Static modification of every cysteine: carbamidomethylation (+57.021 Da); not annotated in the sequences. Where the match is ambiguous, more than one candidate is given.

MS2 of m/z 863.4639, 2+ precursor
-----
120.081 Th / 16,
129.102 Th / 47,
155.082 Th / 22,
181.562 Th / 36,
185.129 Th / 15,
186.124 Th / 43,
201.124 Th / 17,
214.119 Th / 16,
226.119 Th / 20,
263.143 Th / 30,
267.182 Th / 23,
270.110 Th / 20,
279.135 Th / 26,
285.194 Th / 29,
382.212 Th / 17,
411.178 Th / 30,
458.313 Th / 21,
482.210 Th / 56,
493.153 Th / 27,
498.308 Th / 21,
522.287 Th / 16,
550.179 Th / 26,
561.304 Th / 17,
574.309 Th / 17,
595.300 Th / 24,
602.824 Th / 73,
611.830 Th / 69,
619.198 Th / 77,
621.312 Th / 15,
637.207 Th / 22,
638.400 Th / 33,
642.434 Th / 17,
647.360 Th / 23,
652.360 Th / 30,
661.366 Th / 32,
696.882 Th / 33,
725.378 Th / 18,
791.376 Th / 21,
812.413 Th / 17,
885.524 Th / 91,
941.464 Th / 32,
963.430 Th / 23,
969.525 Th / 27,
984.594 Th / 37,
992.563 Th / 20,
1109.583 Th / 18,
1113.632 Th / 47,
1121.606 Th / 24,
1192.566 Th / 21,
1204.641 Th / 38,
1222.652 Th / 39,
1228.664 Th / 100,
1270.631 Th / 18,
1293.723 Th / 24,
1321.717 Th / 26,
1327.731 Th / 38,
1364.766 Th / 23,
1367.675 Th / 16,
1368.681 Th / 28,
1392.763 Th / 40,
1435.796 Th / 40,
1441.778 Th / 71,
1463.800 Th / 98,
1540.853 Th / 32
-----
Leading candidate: GPTLLRPQEETVAAIM (confidence 99%)
Modified residues: none
Mass error: +0.1 ppm
Explained intensity: 34%
Backbone bonds with an ion: 8 of 15
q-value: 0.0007
Protein match: Rho GTPase-activating protein 26 (ARHGAP26, Q9UNA1)
Location: 533-548
Taxon: Homo sapiens
Order not shown by the fragments: G1-P2, T3-R6, P7-E9, I15-M16
Assigned peaks: b14 (1463.800), b11-H2O++ (602.824), b11++ (611.830), a14 (1435.796), b13 (1392.763), b11 (1222.652), b11-H2O (1204.641), b6 (638.400), b13++ (696.882), b12++ (661.366), y2 (263.143), b12-H2O++ (652.360), b12 (1321.717), b10 (1121.606), a12 (1293.723), a13 (1364.766), b2 (155.082), b9 (992.563), b10++ (561.304)

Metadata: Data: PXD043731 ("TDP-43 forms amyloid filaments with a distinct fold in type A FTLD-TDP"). The sample analysed here came from Homo sapiens. The protease here was chymotrypsin. Which instrument and fragmentation? Orbitrap Eclipse and HCD.